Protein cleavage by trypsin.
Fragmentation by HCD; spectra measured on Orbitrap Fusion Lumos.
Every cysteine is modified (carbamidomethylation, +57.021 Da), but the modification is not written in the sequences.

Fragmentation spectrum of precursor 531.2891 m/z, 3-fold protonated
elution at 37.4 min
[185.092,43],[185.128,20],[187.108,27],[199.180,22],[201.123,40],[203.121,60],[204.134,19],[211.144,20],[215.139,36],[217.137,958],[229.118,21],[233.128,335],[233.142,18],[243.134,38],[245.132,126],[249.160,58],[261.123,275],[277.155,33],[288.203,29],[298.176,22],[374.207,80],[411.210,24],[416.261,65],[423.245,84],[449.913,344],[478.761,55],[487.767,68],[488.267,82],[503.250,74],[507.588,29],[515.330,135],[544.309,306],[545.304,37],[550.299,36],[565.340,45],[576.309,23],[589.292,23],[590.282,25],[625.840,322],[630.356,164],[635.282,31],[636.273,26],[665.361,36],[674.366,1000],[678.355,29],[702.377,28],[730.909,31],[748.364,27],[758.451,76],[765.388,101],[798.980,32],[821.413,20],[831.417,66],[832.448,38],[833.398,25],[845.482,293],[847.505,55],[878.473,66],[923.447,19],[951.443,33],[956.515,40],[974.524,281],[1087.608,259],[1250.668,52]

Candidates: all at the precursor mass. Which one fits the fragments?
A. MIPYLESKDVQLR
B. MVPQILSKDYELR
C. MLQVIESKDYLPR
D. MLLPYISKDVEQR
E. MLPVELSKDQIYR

Option A: MIPYLESKDVQLR.

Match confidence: 0.99
Fragment matches:
IP internal	211.144
LE-CO internal	215.139
a2	217.137
PY-CO internal	233.128
LE internal	243.134
b2	245.132
YL-CO internal	249.160
PY internal	261.123
YL internal	277.155
y2	288.203
IPY internal	374.207
y3	416.261
y7(2+)	423.245
y11(3+)	449.913
y8-H2O(2+)	478.761
y8(2+)	487.767
y8(2+) isotope	488.267
PYLE internal	503.250
y4	515.330
y9(2+)	544.309
PYLES internal	590.282
y10(2+)	625.840
y5	630.356
y11-H2O(2+)	665.361
y11(2+)	674.366
y12(2+)	730.909
y6	758.451
y7	845.482
y8-H2O	956.515
y8	974.524
y9	1087.608
y10	1250.668